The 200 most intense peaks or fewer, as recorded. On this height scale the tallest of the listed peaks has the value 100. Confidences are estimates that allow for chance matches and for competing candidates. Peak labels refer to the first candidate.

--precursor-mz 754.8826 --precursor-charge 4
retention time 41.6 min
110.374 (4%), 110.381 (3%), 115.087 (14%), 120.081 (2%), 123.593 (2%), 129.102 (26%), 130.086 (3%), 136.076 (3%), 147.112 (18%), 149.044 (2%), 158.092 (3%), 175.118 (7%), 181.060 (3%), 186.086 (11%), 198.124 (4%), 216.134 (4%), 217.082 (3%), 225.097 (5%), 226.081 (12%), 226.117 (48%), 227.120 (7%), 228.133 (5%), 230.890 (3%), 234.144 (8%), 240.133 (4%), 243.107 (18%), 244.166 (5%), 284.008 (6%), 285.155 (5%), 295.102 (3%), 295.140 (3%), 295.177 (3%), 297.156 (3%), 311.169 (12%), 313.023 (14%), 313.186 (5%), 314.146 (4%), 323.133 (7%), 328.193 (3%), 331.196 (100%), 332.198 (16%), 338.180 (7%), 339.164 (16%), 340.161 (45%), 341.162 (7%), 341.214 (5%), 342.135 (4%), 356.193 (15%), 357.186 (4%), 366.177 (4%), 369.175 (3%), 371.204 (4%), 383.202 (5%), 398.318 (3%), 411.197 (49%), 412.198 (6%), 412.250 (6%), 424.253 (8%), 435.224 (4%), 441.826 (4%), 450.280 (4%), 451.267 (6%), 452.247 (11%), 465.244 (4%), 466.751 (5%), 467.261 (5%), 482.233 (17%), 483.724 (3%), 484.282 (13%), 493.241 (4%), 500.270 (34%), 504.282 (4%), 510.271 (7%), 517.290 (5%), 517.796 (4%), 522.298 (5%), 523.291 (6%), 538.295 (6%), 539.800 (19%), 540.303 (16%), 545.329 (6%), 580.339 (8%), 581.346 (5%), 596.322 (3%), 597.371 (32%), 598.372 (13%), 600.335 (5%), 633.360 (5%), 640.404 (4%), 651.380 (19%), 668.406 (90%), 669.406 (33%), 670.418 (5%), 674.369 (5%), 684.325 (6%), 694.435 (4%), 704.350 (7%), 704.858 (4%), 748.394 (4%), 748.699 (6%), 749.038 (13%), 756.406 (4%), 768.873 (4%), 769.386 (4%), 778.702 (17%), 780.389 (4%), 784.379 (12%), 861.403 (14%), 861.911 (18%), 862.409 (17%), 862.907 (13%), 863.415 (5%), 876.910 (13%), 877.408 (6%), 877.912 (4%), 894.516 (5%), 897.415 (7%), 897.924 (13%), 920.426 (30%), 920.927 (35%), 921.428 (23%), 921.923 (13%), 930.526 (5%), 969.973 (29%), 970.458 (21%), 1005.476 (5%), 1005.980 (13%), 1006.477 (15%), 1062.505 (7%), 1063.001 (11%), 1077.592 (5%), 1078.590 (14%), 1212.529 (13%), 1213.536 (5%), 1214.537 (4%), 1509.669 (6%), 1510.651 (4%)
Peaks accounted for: 147.11 is y1, 234.14 is y2, 331.20 is y3, 545.33 is y5, 674.37 is y6, 930.53 is y8, 1077.59 is y9, 704.35 is y12++, 768.87 is y13++, 876.91 is y15++, 920.43 is y16++, 969.97 is y17++, 1005.48 is y18++, 1062.51 is y19++, 371.20 is b3, 484.28 is b4, 597.37 is b5, 668.41 is b6, 504.28 is b9++, 1078.59 is b10, 539.80 is b10++, 970.46 is b18++, 129.10 is y1-H2O, 130.09 is y1-NH3, 216.13 is y2-H2O, 313.19 is y3-H2O, 240.13 is b2-NH3, 120.08 is b2-H2O++, 467.26 is b4-NH3, 580.34 is b5-NH3, 651.38 is b6-NH3, 158.09 is int(NA-CO), 186.09 is int(NA), 198.12 is int(PQ-CO), 217.08 is int(SE), 226.12 is int(PQ), 228.13 is int(NL), 243.11 is int(QN), 285.16 is int(NAV), 297.16 is int(APQ), 314.15 is int(QNA), 340.16 is int(PQN), 341.21 is int(NLL), 356.19 is int(QNL), 411.20 is int(APQN), 412.25 is int(NLLA), 227.12 is int(PQ) iso1, 332.20 is y3 iso1, 341.16 is int(PQN) iso1, 412.20 is int(APQN) iso1, 540.30 is b10++ iso1, 581.35 is b5-NH3 iso1, 598.37 is b5 iso1, 669.41 is b6 iso1, 704.86 is y12++ iso1, 877.41 is y15++ iso1, 877.91 is y15++ iso2, 920.93 is y16++ iso1, 921.43 is y16++ iso2, 921.92 is y16++ iso3, 1063.00 is y19++ iso1
Peptide call: KQNLLAPQNAVSSEETNDFKQETLPSK, probability 99%
Monoisotopic mass: 3015.5149 Da; Bond coverage: 18 of 26; From protein: Osteopontin (SPP1, P10451); Observed mass: 3015.501 Da; Order not shown by the fragments: K1-N3, P7-Q8, S13-E14, T16-D18, K20-Q21, T23-L24

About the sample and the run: Sampled organism(s): Homo sapiens. Fragmentation = HCD.